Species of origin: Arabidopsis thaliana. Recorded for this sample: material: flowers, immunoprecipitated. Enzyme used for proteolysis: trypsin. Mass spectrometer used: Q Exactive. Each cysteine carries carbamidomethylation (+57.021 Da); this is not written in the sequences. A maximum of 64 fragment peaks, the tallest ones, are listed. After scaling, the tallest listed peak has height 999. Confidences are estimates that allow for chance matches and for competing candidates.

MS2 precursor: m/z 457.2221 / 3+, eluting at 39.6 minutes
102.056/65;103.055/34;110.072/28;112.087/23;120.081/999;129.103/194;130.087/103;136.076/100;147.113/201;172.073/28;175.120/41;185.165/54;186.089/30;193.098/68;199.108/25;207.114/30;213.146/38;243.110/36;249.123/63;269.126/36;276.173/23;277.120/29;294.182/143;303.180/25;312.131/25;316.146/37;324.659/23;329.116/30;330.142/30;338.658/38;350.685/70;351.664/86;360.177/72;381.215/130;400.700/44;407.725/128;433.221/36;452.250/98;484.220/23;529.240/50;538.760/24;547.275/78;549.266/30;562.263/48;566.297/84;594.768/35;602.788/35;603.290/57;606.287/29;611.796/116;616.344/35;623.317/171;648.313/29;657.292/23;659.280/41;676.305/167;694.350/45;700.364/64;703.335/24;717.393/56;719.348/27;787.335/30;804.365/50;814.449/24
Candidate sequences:
1) FERENAGNASFK: 99%
Mods: none
Chemical formula: C59H88N18O20
Explained intensity: 71%
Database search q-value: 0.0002
Neutral mass: 1368.644 Da
Explained peaks:
m/z 120.08: imm F
m/z 147.11: y1
m/z 129.10: y1-18
m/z 623.32: y6
m/z 676.31: b5
m/z 294.18: y2
m/z 381.22: y3
m/z 611.80: y11(2+)
m/z 130.09: y1-17
m/z 452.25: y4
m/z 566.30: y5
m/z 547.28: y10(2+)
m/z 102.06: imm E
m/z 249.12: a2
m/z 804.37: b7
m/z 529.24: int. EREN
m/z 562.26: b4
m/z 694.35: y7
m/z 659.28: b5-17
m/z 338.66: b5(2+)
m/z 433.22: b3
m/z 243.11: int. NAG
m/z 602.79: y11-18(2+)
m/z 549.27: y5-17
m/z 330.14: b5-17(2+)
m/z 186.09: int. NA
m/z 787.34: b7-17
m/z 606.29: y6-17
m/z 277.12: b2
m/z 648.31: a5
m/z 172.07: int. GN
m/z 538.76: y10-17(2+)
m/z 112.09: imm R-17
m/z 276.17: y2-18